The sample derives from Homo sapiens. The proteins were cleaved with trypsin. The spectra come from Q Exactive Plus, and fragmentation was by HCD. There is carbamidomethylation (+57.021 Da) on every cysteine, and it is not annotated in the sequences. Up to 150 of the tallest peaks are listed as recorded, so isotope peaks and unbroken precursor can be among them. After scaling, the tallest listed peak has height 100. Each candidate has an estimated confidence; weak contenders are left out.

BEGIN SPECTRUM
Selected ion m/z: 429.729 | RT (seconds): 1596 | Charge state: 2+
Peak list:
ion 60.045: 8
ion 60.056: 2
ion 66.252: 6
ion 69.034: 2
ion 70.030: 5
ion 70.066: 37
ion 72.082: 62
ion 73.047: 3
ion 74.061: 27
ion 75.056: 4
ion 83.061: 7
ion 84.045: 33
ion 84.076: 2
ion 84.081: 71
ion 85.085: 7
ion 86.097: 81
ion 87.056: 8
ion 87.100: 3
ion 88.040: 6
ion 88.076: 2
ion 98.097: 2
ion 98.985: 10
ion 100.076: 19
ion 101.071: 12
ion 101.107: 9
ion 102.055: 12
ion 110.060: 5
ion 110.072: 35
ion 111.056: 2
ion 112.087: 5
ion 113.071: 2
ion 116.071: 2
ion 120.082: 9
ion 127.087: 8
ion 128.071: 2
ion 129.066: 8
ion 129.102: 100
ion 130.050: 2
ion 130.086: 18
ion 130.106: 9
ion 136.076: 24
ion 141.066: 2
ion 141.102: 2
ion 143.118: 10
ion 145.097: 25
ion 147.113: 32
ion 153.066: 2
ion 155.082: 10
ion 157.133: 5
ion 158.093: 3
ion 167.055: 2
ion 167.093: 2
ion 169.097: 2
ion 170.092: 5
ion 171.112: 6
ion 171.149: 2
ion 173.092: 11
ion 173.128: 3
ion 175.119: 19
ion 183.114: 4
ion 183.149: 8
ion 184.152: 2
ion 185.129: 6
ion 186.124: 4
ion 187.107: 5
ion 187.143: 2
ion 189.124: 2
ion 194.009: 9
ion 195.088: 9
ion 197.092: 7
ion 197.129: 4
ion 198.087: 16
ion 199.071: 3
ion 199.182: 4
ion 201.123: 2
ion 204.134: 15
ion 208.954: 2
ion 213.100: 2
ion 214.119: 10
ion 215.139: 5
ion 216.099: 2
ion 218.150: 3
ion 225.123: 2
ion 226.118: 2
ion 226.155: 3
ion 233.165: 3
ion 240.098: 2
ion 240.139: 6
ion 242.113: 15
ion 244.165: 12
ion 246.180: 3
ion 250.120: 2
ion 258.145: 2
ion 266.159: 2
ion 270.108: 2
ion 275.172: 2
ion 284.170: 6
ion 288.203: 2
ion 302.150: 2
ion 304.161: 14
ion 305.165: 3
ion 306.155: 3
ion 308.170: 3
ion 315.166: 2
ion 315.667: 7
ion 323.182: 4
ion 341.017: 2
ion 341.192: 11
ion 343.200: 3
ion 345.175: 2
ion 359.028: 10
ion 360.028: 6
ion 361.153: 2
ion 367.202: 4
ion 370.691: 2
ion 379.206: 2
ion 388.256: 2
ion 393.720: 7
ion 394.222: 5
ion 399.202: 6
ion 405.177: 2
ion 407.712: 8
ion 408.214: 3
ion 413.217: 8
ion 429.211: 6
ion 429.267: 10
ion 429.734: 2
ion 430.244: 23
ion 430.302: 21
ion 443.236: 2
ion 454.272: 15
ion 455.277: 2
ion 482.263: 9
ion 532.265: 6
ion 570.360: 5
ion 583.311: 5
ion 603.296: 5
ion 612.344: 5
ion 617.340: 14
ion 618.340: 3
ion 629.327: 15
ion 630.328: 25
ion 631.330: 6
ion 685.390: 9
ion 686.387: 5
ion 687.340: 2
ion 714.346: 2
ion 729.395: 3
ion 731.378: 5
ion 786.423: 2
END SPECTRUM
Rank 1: [+26.0157]-TNYIGHK, probability 0.75
Interpreted peaks: 74.061 immonium T; 84.081 immonium K-NH3; 85.085 immonium K-NH3 13C; 86.097 immonium L/I; 87.056 immonium N; 87.100 immonium L/I 13C; 100.076 a1; 101.107 immonium K; 110.072 immonium H; 128.071 b1; 129.102 y1-H2O; 130.086 y1-NH3; 130.106 y1-H2O 13C; 136.076 immonium Y; 147.113 y1; 214.119 a2; 242.113 b2; 266.159 y2-H2O; 284.170 y2; 308.170 internal IGH; 323.182 y3-H2O; 341.192 y3; 405.177 b3; 454.272 y4; 455.277 y4 13C; 617.340 y5; 618.340 y5 13C; 714.346 y6-NH3; 731.378 y6